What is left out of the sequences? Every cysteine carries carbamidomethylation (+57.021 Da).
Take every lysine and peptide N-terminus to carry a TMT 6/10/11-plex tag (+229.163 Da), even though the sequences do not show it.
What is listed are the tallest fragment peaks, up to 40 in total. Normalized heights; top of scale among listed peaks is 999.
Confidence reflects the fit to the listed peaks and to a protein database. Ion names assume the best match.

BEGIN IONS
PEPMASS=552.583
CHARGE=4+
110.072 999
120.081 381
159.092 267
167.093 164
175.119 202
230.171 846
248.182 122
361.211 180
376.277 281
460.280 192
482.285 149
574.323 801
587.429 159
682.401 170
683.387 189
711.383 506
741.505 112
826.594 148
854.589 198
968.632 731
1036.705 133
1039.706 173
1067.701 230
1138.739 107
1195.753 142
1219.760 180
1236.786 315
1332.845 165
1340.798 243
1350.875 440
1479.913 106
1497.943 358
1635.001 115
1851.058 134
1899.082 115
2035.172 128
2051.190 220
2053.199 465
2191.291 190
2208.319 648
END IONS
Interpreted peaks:
ion	m/z
imm(H)	110.07
imm(F)	120.08
whole tag	230.17
b1	361.21
y1	376.28
b2	460.28
b3	574.32
a4	683.39
b4	711.38
y4	1036.71
y6-NH3	1219.76
y6	1236.79
y7-NH3	1332.85
y8-NH3	1479.91
Putative IDs: {"MVNHFIAEFKRK": "99%"}
Theoretical neutral mass: 2206.3017 Da
Intensity explained: 46%
Protein: Heat shock cognate 71 kDa protein (HSPA8, P11142)
Position in protein: 237-248
Protein's organism: Homo sapiens
Measured neutral mass: 2206.303 Da
Order taken from the database: F5-I6, A7-E8, F9-R11

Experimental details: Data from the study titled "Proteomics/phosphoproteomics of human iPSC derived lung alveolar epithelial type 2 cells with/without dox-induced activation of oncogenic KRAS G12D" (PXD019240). Species sampled: Homo sapiens. Recorded for this sample: strain: iPSC line with NKX2-1 GFP and SFTPC tdTomato reporters; material: iPSC-derived alveolar epithelial type 2 cells; genotype: doxycycline-inducible KRAS G12D in AAVS1; extract: whole proteome; tmt mix: doxycycline vs vehicle. Proteins were digested with trypsin. Measured on Q Exactive HF-X. Note that fragments of known charge are reported as if singly charged.